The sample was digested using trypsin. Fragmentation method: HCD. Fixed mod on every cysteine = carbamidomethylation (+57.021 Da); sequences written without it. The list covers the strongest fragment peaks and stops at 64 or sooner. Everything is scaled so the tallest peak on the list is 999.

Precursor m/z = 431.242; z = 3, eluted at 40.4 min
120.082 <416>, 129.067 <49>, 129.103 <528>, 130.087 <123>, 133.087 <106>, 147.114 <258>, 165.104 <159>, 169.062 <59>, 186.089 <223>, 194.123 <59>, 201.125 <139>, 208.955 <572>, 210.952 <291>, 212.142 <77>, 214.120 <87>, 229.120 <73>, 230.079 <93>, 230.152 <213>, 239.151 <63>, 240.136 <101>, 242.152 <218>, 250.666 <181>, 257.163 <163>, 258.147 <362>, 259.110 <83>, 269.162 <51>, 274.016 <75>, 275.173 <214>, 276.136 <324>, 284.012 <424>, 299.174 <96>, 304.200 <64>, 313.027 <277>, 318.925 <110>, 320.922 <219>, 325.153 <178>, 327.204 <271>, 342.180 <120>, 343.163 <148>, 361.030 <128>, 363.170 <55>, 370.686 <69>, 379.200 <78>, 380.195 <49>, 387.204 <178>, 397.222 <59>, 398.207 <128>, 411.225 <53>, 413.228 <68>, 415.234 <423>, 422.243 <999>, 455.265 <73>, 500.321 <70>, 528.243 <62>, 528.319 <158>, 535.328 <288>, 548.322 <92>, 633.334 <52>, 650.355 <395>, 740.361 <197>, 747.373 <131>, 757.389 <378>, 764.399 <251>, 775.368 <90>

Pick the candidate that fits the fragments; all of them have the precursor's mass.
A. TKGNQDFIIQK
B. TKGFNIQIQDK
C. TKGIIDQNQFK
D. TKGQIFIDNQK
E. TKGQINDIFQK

TKGQINDIFQK, candidate E.

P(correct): 99%
Peak annotations: 120.082: imm F | 129.103: y(1)-H2O+ | 130.087: y(1)-NH3+ | 147.114: y(1)+ | 186.089: int GQ | 201.125: int DI-CO | 212.142: b(2)-H2O+ | 229.120: int DI | 230.079: int ND | 230.152: b(2)+ | 242.152: int QI | 257.163: y(2)-H2O+ | 258.147: y(2)-NH3+ | 269.162: b(3)-H2O+ | 275.173: y(2)+ | 276.136: int FQ | 299.174: int GQI | 343.163: int IND | 370.686: b(7)-NH3++ | 379.200: b(7)++ | 397.222: b(4)-H2O+ | 398.207: b(4)-NH3+ | 415.234: b(4)+ | 422.243: y(3)+ | 500.321: a(5)+ | 528.319: b(5)+ | 535.328: y(4)+ | 633.334: y(5)-NH3+ | 650.355: y(5)+ | 740.361: b(7)-NH3+ | 747.373: y(6)-NH3+ | 757.389: b(7)+ | 764.399: y(6)+